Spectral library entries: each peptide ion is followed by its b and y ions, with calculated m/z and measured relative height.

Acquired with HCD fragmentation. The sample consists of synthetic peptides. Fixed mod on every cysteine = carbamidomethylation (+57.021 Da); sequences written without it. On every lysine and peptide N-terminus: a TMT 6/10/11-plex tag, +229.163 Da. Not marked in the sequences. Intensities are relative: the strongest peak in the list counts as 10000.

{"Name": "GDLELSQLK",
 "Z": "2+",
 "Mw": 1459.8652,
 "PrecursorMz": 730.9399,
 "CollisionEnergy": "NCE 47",
 "peaks": [[402.219,10000,"b2"],[644.345,5098,"b4"],[376.276,3201,"y1"],[515.303,2200,"b3"],[489.360,1300,"y2"],[757.429,1200,"b5"],[287.192,1100,"b1"],[844.461,800,"b6"],[704.450,600,"y4"],[972.520,400,"b7"],[817.534,300,"y5"],[946.577,100,"y6"]]}

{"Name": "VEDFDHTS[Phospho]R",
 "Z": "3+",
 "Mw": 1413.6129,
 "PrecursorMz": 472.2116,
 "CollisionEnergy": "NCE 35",
 "peaks": [[573.308,10000,"b3"],[835.404,3999,"b5"],[175.119,2100,"y1"],[458.281,2100,"b2"],[329.239,1200,"b1"],[720.377,1100,"b4"],[486.735,800,"b6 2+"]]}

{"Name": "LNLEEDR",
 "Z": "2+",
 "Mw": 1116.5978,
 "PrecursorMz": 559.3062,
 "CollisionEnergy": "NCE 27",
 "peaks": [[290.146,10000,"y2"],[175.119,9902,"y1"],[943.493,8101,"b6"],[828.466,7798,"b5"],[699.424,3701,"b4"],[419.188,2600,"y3"],[343.254,1500,"b1"],[775.358,1400,"y6"],[570.381,1300,"b3"],[457.297,1100,"b2"],[661.315,500,"y5"]]}

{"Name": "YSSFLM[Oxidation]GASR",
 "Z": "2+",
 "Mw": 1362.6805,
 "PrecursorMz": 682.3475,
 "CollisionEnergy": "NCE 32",
 "peaks": [[175.119,10000,"y1"],[827.450,8198,"b5"],[393.234,6001,"b1"],[714.366,5698,"b4"],[971.461,3000,"y9"],[390.210,2400,"y4"],[480.266,2300,"b2"],[567.298,2300,"b3"],[974.485,2100,"b6"],[1102.544,1500,"b8"],[1189.576,1500,"b9"],[1031.507,1100,"b7"],[262.151,900,"y2"],[884.429,700,"y8"],[333.188,500,"y3"],[797.397,500,"y7"]]}

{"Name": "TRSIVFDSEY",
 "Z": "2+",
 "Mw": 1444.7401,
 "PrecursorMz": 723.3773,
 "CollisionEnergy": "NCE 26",
 "peaks": [[524.803,10000,"b7 2+"],[632.840,6802,"b9 2+"],[568.319,1200,"b8 2+"],[1048.599,1000,"b7"],[182.081,700,"y1"],[786.503,700,"b5"],[467.290,600,"b6 2+"],[1264.673,600,"b9"],[393.755,500,"b5 2+"],[933.572,500,"b6"],[1135.631,500,"b8"],[687.435,300,"b4"],[398.156,200,"y3"],[487.319,200,"b2"],[660.251,200,"y5"],[311.124,100,"y2"],[1115.537,100,"y9"]]}

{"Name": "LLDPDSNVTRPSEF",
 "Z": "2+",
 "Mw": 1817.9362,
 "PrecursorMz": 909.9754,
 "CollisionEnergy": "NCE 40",
 "peaks": [[571.365,10000,"b3"],[343.254,6499,"b1"],[1248.585,5298,"y11"],[1036.506,3601,"y9"],[456.338,2400,"b2"],[479.214,1600,"y4"],[783.445,1300,"b5"],[984.520,900,"b7"],[736.362,500,"y6"],[870.477,400,"b6"],[635.315,300,"y5"],[835.431,300,"y7"],[166.086,200,"y1"],[295.129,200,"y2"],[382.161,200,"y3"],[670.872,200,"b10 2+"],[949.474,200,"y8"],[1151.533,200,"y10"],[1476.697,200,"y13"],[827.436,100,"b13 2+"],[1363.612,100,"y12"]]}

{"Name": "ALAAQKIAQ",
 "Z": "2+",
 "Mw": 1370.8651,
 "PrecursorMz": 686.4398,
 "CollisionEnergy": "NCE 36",
 "peaks": [[301.207,10000,"b1"],[521.345,6602,"b6 2+"],[414.291,6499,"b2"],[485.328,5801,"b3"],[958.588,5801,"y7"],[556.366,4199,"b4"],[887.551,3799,"y6"],[1071.672,3501,"y8"],[684.424,3101,"b5"],[688.456,3000,"y4"],[816.514,2200,"y5"]]}